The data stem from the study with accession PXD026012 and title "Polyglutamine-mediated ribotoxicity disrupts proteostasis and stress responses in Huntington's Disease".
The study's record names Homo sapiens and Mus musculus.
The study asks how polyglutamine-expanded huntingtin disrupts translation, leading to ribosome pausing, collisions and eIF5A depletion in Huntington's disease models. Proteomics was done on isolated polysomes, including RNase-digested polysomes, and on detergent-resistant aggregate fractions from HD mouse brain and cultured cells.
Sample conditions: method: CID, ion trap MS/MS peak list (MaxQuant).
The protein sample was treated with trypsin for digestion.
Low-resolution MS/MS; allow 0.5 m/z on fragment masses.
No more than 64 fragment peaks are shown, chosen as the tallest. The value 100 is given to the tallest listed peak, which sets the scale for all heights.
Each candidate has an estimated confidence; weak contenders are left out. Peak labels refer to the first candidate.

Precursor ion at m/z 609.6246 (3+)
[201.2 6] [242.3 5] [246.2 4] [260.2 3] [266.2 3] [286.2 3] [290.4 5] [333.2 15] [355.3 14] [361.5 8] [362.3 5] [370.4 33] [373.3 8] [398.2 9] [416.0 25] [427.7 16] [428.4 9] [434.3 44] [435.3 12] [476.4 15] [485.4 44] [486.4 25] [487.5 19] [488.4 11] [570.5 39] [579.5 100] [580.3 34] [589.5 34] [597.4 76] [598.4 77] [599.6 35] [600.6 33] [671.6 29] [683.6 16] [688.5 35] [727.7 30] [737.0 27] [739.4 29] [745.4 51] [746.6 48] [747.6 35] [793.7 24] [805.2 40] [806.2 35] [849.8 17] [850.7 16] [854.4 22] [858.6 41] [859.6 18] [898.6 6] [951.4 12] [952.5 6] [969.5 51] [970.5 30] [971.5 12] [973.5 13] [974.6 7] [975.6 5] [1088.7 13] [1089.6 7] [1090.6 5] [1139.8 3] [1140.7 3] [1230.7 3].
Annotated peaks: {"y5": 579.5, "b7": 745.4, "y8": 969.5, "y8^2": 485.4, "b8": 858.6, "y10^2": 570.5, "b6": 688.5, "y5 isotope": 580.3, "y6^2": 370.4, "y8 isotope": 970.5, "y12^2": 671.6, "y6": 739.4, "y13^2": 737.0, "y14^2": 793.7, "y7": 854.4, "b8 isotope": 859.6, "y15^2": 849.8, "y7^2": 427.7, "y8-H2O^2": 476.4, "y3": 333.2, "b3": 355.3, "b9": 973.5, "b10": 1088.7, "y8-H2O": 951.4, "b7^2": 373.3, "b9 isotope": 974.6, "b10 isotope": 1089.6, "y8-H2O isotope": 952.5, "b2": 242.3, "y5^2": 290.4, "y2": 246.2, "b11-H2O": 1230.7}
Suggested sequence: KLLMMAGIDDC(cam)YT(-h2o)SAR (confidence 65%) / KLLMMAGIDD(-h2o)C(cam)YTSAR (confidence 20%) / other (confidence 15%)
The site of the modification is ambiguous.
Measured neutral mass: 1825.852 Da